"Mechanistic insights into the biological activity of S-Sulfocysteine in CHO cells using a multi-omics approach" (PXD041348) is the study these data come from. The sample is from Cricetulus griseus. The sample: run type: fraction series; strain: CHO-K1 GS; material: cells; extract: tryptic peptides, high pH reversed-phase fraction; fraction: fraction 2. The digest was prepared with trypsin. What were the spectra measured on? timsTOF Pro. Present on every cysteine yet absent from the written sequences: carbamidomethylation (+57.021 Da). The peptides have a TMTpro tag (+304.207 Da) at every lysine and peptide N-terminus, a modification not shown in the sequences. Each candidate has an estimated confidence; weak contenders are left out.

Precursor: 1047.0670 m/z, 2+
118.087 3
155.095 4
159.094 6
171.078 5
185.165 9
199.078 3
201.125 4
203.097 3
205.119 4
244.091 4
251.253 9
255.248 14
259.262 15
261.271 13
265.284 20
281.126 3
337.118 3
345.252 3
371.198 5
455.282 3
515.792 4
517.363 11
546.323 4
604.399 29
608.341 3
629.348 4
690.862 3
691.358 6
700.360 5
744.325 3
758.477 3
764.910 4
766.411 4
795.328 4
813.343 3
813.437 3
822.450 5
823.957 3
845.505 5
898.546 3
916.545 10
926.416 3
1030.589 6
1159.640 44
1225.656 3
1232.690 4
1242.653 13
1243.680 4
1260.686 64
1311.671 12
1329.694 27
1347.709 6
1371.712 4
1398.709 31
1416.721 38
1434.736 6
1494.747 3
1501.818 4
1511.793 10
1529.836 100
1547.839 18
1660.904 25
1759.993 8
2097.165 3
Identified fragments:
118.087  y1+
205.119  y2+
546.323  y5+
517.363  b2+
604.399  b3+
758.477  b5+
845.505  b6+
916.545  b7+
1030.589  b8+
1159.640  b9+
1260.686  b10+
1347.709  b11+
1434.736  b12+
1547.839  b13+
1660.904  b14+
1759.993  b15+
898.546  b7-H2O+
1242.653  b10-H2O+
1329.694  b11-H2O+
1416.721  b12-H2O+
1529.836  b13-H2O+
1232.690  a10+
201.125  internal-SI
Match: LVSPGSANETSSILVESV
ID confidence: secure, 99%
PTMs: only the fixed ones
Molecular formula: C84[13C]7H154N20[15N]2O33
Calculated monoisotopic mass: 2092.1224 Da
Bonds covered: 15 of 17
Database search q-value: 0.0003
Observed mass: 2092.119 Da
Cleavage: one end was not made by the enzyme
Stretches of unproven order: L1-V2, P4-G5